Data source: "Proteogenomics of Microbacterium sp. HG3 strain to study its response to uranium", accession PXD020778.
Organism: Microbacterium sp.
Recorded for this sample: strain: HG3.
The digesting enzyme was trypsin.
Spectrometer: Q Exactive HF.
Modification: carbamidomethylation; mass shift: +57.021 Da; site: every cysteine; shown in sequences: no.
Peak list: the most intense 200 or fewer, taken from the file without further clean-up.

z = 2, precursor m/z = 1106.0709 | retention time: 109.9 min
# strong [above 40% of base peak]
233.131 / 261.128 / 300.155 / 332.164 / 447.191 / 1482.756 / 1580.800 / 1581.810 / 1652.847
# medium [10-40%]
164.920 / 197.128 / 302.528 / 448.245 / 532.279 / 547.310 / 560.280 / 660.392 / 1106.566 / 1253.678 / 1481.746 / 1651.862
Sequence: M[+15.9949]LADLAVNDAATFTTLVETAK
How sure: 90%
PTMs: oxidation on M1
Elemental formula: C96H159N23O34S
Calculated mass: 2210.1141 Da
Observed mass: 2210.127 Da
Labelled peaks: 197.128 (b2-CH4SO), 233.131 (a2), 261.128 (b2), 300.155 (internal-LAD), 332.164 (b3), 447.191 (b4), 448.245 (y4), 532.279 (a5), 547.310 (y5), 560.280 (b5), 660.392 (y6), 1481.746 (y14), 1580.800 (y15), 1581.810 (y15 isotope), 1651.862 (y16)